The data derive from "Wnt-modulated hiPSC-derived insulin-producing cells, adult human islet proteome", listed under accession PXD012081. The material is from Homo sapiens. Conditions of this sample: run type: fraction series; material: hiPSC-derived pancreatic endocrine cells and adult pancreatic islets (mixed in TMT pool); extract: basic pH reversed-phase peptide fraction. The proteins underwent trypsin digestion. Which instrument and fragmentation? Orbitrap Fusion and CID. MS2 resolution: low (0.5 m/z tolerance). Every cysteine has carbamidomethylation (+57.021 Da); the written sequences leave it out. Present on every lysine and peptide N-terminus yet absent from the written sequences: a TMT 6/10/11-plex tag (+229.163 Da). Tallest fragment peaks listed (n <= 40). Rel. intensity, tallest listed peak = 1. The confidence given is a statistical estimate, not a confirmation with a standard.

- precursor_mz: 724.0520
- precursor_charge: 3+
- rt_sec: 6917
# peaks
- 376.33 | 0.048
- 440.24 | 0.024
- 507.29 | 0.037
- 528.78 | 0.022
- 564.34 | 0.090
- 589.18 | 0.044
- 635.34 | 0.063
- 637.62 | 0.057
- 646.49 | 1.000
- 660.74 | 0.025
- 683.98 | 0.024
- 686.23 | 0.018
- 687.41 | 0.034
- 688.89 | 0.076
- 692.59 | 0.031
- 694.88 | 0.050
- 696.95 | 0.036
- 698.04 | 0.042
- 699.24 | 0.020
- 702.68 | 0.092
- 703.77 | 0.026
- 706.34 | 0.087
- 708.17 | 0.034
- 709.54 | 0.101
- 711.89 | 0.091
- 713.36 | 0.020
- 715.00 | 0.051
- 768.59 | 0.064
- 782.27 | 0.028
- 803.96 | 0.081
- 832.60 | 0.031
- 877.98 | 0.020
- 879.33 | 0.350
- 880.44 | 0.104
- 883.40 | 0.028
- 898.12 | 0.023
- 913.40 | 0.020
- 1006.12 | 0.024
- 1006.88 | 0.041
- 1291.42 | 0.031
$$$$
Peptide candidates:
  DRPQSSIYDPFAGMK (0.99)
Mods: only the fixed ones
Matched intensity: 64%
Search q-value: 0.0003
Ions assigned: 376.33 y(1) | 440.24 y(6)²⁺ | 564.34 y(3) | 635.34 y(4) | 646.49 b(9)²⁺ | 694.88 b(10)²⁺ | 768.59 b(11)²⁺ | 803.96 b(12)²⁺ | 832.60 b(13)²⁺ | 879.33 y(6) | 880.44 y(6)+i | 883.40 b(6)-NH3 | 898.12 b(14)²⁺ | 913.40 y(14)²⁺